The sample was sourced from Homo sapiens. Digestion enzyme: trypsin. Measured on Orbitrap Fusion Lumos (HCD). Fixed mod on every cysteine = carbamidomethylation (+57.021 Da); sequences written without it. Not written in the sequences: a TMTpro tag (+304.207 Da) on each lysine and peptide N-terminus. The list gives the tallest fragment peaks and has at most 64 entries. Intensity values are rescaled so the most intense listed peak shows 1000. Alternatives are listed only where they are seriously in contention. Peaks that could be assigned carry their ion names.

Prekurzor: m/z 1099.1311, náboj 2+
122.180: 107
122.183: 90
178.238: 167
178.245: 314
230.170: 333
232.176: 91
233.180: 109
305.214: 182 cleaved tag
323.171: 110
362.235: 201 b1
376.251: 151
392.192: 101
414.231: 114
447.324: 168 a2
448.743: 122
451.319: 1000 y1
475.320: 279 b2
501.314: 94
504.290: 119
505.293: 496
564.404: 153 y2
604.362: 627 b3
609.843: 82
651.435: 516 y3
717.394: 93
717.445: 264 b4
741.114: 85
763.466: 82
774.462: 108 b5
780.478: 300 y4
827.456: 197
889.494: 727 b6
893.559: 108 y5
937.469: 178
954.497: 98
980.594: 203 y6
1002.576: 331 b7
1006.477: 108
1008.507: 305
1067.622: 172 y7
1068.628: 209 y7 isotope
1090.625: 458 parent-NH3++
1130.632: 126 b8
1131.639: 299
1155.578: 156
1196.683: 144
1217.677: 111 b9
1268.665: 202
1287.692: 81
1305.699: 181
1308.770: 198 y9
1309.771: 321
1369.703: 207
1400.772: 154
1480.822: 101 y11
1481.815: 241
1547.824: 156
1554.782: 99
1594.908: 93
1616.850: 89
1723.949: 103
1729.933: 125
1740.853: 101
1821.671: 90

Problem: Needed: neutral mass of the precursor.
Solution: Subtract 1.00728 from the m/z and multiply the result by 2: 2196.248 Da.

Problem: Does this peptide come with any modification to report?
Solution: Nope.

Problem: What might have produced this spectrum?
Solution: GIELGDIQSSIESIK
Posterior probability: 99%